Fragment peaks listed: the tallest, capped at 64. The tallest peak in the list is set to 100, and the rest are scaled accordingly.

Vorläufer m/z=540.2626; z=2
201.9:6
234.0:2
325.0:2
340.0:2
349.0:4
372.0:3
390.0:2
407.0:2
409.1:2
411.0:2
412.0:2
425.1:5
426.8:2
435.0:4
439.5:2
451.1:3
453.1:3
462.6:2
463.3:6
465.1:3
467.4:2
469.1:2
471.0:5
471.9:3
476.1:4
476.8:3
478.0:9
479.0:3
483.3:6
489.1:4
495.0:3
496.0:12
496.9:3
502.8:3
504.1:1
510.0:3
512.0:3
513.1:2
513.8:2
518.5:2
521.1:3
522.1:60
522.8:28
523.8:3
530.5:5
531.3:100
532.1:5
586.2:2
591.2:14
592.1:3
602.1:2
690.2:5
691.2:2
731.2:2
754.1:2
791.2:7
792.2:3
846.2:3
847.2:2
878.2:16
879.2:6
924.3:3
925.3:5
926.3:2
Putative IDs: {"NSSTVLEDSK": "90%"}
PTMs: none | Monoisotopic mass: 1078.5142 Da | Mass error: -3.3 ppm | Matched intensity: 49% | Backbone bonds with an ion: 7 of 9 | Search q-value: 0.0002 | Source protein: Serum amyloid A-4 protein (SAA4, P35542) | Residues: 94-103 | Species: Homo sapiens | Termini: one end was not made by the enzyme
Matched peaks: 531.3 = precursor-18^2; 878.2 = y8; 591.2 = y5; 478.0 = y4; 791.2 = y7; 879.2 = y8+i; 201.9 = b2; 471.0 = b5-18; 690.2 = y6; 489.1 = b5; 349.0 = y3; 592.1 = y5+i; 846.2 = b8; 792.2 = y7+i; 372.0 = b4-18; 479.0 = y4+i; 439.5 = y8^2; 602.1 = b6; 234.0 = y2; 691.2 = y6+i; 731.2 = b7; 847.2 = b8+i

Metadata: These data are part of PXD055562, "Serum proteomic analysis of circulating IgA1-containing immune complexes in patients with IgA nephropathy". Sample from Homo sapiens. Conditions of this sample: material: blood serum; extract: IgA1 immune complex fraction. Digestion was done with trypsin. Instrument used: LTQ Orbitrap Velos. Expect fragment mass errors of up to 0.5 m/z.